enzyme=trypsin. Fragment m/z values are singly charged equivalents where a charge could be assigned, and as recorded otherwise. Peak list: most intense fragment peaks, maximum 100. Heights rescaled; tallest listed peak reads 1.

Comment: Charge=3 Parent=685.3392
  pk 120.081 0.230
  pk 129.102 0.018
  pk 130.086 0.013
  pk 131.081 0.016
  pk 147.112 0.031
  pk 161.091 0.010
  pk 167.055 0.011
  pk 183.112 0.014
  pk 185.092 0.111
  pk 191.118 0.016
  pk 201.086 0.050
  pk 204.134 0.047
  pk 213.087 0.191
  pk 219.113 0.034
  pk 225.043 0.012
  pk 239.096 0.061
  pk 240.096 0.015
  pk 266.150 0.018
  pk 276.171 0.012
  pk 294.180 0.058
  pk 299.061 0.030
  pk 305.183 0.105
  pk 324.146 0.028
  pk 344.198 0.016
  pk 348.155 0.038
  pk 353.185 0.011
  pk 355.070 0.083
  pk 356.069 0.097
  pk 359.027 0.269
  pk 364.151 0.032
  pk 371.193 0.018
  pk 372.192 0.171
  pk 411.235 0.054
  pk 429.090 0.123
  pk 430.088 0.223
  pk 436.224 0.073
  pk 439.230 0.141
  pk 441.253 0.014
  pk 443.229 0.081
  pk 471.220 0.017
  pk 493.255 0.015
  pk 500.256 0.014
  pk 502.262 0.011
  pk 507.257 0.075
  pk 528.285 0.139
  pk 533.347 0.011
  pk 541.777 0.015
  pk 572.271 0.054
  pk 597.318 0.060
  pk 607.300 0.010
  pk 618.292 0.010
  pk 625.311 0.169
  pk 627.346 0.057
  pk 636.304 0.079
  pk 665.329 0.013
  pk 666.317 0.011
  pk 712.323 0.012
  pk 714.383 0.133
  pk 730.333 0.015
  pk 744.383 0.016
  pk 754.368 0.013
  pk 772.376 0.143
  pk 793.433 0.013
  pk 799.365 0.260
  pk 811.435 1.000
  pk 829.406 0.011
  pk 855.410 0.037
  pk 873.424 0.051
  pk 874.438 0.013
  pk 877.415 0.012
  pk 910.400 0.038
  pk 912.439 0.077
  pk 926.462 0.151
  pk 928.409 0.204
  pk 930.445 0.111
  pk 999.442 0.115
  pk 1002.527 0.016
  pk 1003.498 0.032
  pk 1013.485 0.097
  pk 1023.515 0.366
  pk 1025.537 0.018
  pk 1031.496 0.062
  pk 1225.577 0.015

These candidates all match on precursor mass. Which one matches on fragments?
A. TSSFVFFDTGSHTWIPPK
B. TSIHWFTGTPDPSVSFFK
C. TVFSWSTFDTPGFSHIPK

Option B: TSIHWFTGTPDPSVSFFK. The number of matched b and y ions is 1 for A, 15 for B and 1 for C.

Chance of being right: 0.99
Fragment assignments: 120.081 (immonium F); 129.102 (y1-H2O); 130.086 (y1-NH3); 147.112 (y1); 161.091 (a2); 185.092 (int. PS); 213.087 (int. PD); 276.171 (y2-H2O); 294.180 (y2); 324.146 (int. HW); 371.193 (int. PSVS); 411.235 (a4); 439.230 (b4); 441.253 (y3); 528.285 (y4); 597.318 (a5); 607.300 (b5-H2O); 625.311 (b5); 627.346 (y5); 665.329 (int. PSVSFF); 714.383 (y6); 744.383 (a6); 754.368 (b6-H2O); 772.376 (b6); 793.433 (y7-H2O); 811.435 (y7); 855.410 (b7-H2O); 873.424 (b7); 912.439 (b8-H2O); 926.462 (y8); 930.445 (b8); 1003.498 (a9); 1013.485 (b9-H2O); 1023.515 (y9); 1031.496 (b9); 1225.577 (b11-H2O)